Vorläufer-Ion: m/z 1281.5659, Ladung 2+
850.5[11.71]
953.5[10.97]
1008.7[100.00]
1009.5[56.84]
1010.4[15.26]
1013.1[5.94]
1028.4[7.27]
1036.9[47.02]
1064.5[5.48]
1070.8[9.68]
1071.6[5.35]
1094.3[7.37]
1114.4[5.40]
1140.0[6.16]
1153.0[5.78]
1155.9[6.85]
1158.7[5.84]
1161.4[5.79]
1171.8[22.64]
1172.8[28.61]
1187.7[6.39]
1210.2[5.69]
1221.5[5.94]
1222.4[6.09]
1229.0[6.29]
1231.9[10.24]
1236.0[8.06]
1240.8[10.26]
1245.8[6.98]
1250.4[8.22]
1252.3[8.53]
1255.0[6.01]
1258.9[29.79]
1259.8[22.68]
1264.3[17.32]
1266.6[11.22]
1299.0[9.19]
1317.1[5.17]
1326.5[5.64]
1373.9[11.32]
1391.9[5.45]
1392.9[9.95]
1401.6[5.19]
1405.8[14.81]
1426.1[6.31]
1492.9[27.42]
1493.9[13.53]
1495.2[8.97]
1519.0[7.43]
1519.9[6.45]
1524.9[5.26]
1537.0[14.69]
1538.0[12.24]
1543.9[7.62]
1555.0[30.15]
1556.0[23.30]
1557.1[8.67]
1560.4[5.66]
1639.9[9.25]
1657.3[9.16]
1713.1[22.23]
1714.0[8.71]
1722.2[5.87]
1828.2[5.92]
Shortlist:
1. VFEDPFDGYSFSYPGSW[Dioxidation]FQVR 80%
2. something unlisted 20%
Observed mass: 2561.117 Da
What each peak is:
850.5[11.71] b7
953.5[10.97] unknown
1008.7[100.00] y8
1009.5[56.84] y8 iso1
1010.4[15.26] unknown
1013.1[5.94] unknown
1028.4[7.27] unknown
1036.9[47.02] y17++
1064.5[5.48] unknown
1070.8[9.68] b9
1071.6[5.35] b9 iso1
1094.3[7.37] y18++
1114.4[5.40] unknown
1140.0[6.16] unknown
1153.0[5.78] unknown
1155.9[6.85] unknown
1158.7[5.84] y19++
1161.4[5.79] unknown
1171.8[22.64] y9
1172.8[28.61] unknown
1187.7[6.39] unknown
1210.2[5.69] unknown
1221.5[5.94] unknown
1222.4[6.09] unknown
1229.0[6.29] unknown
1231.9[10.24] unknown
1236.0[8.06] unknown
1240.8[10.26] y10-H2O
1245.8[6.98] unknown
1250.4[8.22] unknown
1252.3[8.53] unknown
1255.0[6.01] unknown
1258.9[29.79] y10
1259.8[22.68] y10 iso1
1264.3[17.32] unknown
1266.6[11.22] unknown
1299.0[9.19] unknown
1317.1[5.17] unknown
1326.5[5.64] unknown
1373.9[11.32] b12-H2O
1391.9[5.45] b12
1392.9[9.95] unknown
1401.6[5.19] unknown
1405.8[14.81] y11
1426.1[6.31] unknown
1492.9[27.42] y12
1493.9[13.53] y12 iso1
1495.2[8.97] unknown
1519.0[7.43] unknown
1519.9[6.45] unknown
1524.9[5.26] unknown
1537.0[14.69] b13-H2O
1538.0[12.24] b13-H2O iso1
1543.9[7.62] unknown
1555.0[30.15] b13
1556.0[23.30] b13 iso1
1557.1[8.67] unknown
1560.4[5.66] unknown
1639.9[9.25] unknown
1657.3[9.16] unknown
1713.1[22.23] y14
1714.0[8.71] y14 iso1
1722.2[5.87] unknown
1828.2[5.92] y15

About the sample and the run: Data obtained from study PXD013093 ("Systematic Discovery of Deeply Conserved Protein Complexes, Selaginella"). Species sampled: Selaginella moellendorffii. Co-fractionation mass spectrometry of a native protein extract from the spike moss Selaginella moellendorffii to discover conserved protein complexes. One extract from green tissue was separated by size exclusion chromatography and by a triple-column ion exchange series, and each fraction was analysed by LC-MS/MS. Sample conditions: run type: fraction series; material: green tissue; extract: native protein extract, size exclusion chromatography; fraction: SEC fraction 30. Protein cleavage by trypsin. Instrument: Orbitrap Fusion Lumos. MS2 resolution: low (0.5 m/z tolerance).